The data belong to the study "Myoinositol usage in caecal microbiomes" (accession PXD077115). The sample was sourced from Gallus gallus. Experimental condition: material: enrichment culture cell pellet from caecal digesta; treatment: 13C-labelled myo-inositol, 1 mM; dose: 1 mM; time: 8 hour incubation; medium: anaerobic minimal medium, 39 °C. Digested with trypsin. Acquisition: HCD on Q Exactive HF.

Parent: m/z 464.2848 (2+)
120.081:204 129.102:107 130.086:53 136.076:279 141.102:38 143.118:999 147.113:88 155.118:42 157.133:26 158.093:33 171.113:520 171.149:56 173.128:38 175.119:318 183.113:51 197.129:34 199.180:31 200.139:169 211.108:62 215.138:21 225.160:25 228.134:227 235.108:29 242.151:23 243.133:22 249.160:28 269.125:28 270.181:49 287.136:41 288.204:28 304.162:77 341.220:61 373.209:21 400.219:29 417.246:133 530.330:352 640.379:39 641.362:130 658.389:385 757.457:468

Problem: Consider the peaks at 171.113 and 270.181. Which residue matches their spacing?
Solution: The distance between the peaks is 99.068, which fits the residue mass of valine (V), 99.068.

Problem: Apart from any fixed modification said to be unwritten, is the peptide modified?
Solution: Negative.

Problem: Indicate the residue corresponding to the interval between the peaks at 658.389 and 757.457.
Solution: That is a gap of 99.068, so it matches valine (V) (residue mass 99.068).

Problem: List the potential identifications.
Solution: AVVQLIER
Certainty: 99%

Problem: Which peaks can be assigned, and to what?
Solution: a2 (143.12); y1-NH3 (158.09); b2 (171.11); y1 (175.12); int. VQ-CO (200.14); int. IE-CO (215.14); int. VQ (228.13); int. QL (242.15); int. IE (243.13); b3 (270.18); y2-NH3 (287.14); y2 (304.16); int. VQL (341.22); y3-NH3 (400.22); y3 (417.25); y4 (530.33); y5-H2O (640.38); y5-NH3 (641.36); y5 (658.39); y6 (757.46)